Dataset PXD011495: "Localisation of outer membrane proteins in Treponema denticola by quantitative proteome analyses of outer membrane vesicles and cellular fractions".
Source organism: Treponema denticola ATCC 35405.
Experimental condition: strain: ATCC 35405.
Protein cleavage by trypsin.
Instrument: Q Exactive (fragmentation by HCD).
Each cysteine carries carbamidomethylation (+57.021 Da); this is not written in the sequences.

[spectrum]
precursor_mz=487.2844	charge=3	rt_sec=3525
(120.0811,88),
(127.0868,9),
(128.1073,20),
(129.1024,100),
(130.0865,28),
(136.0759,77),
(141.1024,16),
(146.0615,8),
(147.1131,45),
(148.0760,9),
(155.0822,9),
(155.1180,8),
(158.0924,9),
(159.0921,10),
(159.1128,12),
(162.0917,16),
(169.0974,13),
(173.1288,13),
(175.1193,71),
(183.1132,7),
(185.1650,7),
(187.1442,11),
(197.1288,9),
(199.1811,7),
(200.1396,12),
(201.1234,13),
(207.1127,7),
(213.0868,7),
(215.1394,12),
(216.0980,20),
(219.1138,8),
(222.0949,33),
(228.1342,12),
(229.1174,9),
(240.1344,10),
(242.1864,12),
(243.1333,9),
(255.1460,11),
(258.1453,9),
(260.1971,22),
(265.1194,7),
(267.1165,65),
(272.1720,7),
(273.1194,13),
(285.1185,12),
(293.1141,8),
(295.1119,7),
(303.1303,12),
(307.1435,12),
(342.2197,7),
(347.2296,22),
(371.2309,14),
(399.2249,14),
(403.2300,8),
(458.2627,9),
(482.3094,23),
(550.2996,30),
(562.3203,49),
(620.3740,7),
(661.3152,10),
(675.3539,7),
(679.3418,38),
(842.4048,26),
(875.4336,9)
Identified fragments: y1 +K = 147.1131, y2 +L = 260.1971, y3 +S = 347.2296, y5 +SQ = 562.3203, b2 +IK = 242.1864, b3 +E = 371.2309, y1-H2O = 129.1024, y1-NH3 = 130.0865, y4-NH3 = 458.2627
Possible sequences: {"IKEIIDSVSQSLK": "99%"}
Elemental formula: C64H114N16O22
Monoisotopic mass: 1458.8294 Da
Share of listed intensity explained: 25%
Taxon: Treponema denticola